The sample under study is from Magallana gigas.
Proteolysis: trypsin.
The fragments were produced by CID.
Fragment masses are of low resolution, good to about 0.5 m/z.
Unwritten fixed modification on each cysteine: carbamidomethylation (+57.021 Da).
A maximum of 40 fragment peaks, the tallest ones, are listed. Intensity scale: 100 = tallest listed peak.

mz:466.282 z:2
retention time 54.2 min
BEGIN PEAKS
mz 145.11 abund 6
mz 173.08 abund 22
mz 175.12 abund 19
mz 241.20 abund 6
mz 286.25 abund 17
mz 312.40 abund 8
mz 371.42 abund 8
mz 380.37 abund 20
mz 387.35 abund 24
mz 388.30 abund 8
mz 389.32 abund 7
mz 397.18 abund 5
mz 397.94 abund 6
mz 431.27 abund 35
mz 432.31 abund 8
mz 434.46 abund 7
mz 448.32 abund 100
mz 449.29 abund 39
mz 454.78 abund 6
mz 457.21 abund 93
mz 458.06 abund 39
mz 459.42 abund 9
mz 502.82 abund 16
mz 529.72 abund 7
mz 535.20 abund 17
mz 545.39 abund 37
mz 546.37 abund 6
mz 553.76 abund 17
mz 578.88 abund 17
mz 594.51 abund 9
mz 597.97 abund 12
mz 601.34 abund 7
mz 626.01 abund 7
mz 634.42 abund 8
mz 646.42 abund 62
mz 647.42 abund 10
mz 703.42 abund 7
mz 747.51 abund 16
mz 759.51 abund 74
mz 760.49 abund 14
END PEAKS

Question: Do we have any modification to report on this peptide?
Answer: No, nothing to report.

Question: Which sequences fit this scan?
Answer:
1. TALTSAVLR	99%

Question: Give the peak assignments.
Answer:
457.21 → p-H2O++
759.51 → y7+
646.42 → y6+
545.39 → y5+
387.35 → y3+
173.08 → b2+
380.37 → y7++
175.12 → y1+
286.25 → b3+
760.49 → y7+ isotope
647.42 → y6+ isotope
371.42 → y7-H2O++
388.30 → y3+ isotope
145.11 → a2+
546.37 → y5+ isotope

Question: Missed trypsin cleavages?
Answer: No missed sites.

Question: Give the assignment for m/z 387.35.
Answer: Ion: y3+. m/z: 387.35. Corresponds to the last 3 residues (VLR), charge 1+.

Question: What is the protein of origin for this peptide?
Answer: Putative asparaginyl-tRNA synthetase, mitochondrial (CGI_10014704, K1QJZ0), residues 97 to 105; the same sequence is also encoded elsewhere (other genes: 2).

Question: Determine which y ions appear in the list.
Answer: y1, y3, y5, y6 and y7.